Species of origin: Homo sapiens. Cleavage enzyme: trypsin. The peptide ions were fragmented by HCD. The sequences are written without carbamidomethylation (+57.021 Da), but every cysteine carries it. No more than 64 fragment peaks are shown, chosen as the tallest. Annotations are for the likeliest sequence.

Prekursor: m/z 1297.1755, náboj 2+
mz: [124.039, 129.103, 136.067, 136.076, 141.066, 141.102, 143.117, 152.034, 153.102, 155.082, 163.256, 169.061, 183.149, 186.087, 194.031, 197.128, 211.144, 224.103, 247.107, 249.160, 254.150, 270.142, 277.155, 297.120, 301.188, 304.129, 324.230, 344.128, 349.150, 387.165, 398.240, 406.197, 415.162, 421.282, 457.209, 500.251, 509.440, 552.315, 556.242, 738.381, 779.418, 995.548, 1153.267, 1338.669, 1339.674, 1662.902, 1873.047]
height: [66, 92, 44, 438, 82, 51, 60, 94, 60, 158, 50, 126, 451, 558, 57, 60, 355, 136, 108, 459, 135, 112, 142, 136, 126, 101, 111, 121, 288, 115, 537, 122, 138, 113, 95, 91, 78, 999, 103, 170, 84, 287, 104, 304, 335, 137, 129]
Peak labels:
- y3 +PGK, 301.188
- y4 +P, 398.240
- y6 +PG, 552.315
- y8 +GE, 738.381
- y13, 1338.669
- b2 +GQ, 186.087
- b3 +Y, 349.150
- y1-H2O, 129.103
- b2-NH3, 169.061
- int(PG), 155.082
- int(PL-CO), 183.149
- int(PL), 211.144
- int(YL-CO), 249.160
- int(YL), 277.155
- int(LPL), 324.230
- int(YLE), 406.197
- int(PLPL), 421.282
- Imm-Y, 136.076
- y13 iso1, 1339.674
Best match: GQYLEMPLPLLPM(ox)DLKGEPGPPGK - 0.85
Calculated monoisotopic mass: 2592.3332 Da; Mass error: +1.3 ppm; Source protein: Collagen alpha-2(VIII) chain (COL8A2, P25067); Residues: 61-84; Measured neutral mass: 2592.336 Da; Order taken from the database: G1-Q2, L4-L11, P12-K16, G17-E18, P19-G20, P22-K24